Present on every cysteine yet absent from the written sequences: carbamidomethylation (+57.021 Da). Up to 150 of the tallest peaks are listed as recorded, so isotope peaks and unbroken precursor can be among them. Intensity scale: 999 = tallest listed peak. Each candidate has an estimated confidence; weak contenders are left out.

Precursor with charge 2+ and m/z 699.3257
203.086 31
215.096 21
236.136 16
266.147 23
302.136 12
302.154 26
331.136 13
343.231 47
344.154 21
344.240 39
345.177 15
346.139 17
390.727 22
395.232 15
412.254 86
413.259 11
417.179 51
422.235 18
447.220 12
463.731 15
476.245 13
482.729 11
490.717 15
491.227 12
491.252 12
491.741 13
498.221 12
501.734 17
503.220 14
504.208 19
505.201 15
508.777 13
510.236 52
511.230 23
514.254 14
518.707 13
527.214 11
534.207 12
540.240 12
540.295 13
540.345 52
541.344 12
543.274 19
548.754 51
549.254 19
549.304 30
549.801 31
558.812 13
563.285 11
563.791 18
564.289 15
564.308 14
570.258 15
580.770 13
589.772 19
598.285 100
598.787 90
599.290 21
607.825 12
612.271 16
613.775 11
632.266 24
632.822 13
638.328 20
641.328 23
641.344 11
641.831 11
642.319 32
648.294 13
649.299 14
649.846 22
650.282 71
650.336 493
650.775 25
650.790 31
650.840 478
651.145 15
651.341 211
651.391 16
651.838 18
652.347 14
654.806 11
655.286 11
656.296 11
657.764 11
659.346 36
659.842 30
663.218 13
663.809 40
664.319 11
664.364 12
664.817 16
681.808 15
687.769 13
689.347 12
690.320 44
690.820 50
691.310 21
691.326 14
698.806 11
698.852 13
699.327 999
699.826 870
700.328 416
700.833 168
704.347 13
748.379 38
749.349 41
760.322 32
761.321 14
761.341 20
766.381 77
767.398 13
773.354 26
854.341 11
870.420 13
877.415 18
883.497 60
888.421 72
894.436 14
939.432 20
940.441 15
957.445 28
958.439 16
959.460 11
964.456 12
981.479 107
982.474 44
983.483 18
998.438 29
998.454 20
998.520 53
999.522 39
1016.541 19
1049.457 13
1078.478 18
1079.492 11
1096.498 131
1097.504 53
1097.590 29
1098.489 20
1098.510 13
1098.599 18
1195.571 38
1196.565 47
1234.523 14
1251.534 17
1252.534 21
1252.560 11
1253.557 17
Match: AMVDSQQKS(+79.97)PVK
Reliability: near certain, 99%
Competing matches: n/a
Modifications: phosphorylation on S9 | Molecular formula: C55H97N16O22PS | Calculated mass: 1396.6422 Da | Bonds covered: 10 of 11 | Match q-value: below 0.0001 | From protein: Dystonin (DST, Q03001) | Species: Homo sapiens | Precursor neutral mass: 1396.637 Da
Assignments: 343.231 y3 +PVK, 510.236 y4 +S(+79.97), 638.328 y5 +K, 766.381 y6 +Q, 894.436 y7 +Q, 981.479 y8 +S, 1096.498 y9 +D, 548.754 y9^2, 1195.571 y10 +V, 598.285 y10^2, 663.809 y11^2 +M, 203.086 b2 +AM, 302.154 b3 +V, 417.179 b4 +D, 504.208 b5 +S, 632.266 b6 +Q, 760.322 b7 +Q, 888.421 b8 +K, 1251.534 b11 +S(+79.97)PV, 412.254 y4-H3PO4, 540.345 y5-H3PO4, 748.379 y6-H2O, 749.349 y6-NH3, 877.415 y7-NH3, 883.497 y8-H3PO4, 964.456 y8-NH3, 482.729 y8-NH3^2, 998.520 y9-H3PO4, 1078.478 y9-H2O, 540.240 y9-NH3^2, 1097.590 y10-H3PO4, 549.304 y10-H3PO4^2, 589.772 y10-NH3^2, 654.806 y11-H2O^2, 655.286 y11-NH3^2, 870.420 b8-H2O, 957.445 b9-H3PO4, 1234.523 b11-NH3, 650.336 precursor-H3PO4^2, 690.320 precursor-H2O^2, 690.820 precursor-NH3^2, 699.327 precursor^2, 302.136 int VDS, 344.154 int SQQ, 346.139 int MVD, 413.259 y4-H3PO4 iso1, 541.344 y5-H3PO4 iso1, 549.254 y9^2 iso1, 549.801 y10-H3PO4^2 iso1, 598.787 y10^2 iso1, 599.290 y10^2 iso2, 650.840 precursor-H3PO4^2 iso1, 651.341 precursor-H3PO4^2 iso2, 651.838 precursor-H3PO4^2 iso3, 691.326 precursor-NH3^2 iso1, 699.826 precursor^2 iso1, 700.328 precursor^2 iso2, 700.833 precursor^2 iso3, 761.321 b7 iso1, 982.474 y8 iso1, 983.483 y8 iso2, 999.522 y9-H3PO4 iso1, 1097.504 y9 iso1, 1098.510 y9 iso2, 1098.599 y10-H3PO4 iso1, 1196.565 y10 iso1, 1252.534 b11 iso1

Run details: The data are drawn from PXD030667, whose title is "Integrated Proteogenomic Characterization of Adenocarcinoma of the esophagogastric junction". Source organism: Homo sapiens. The proteins were cleaved with trypsin. Mass spectrometer used: autoflex.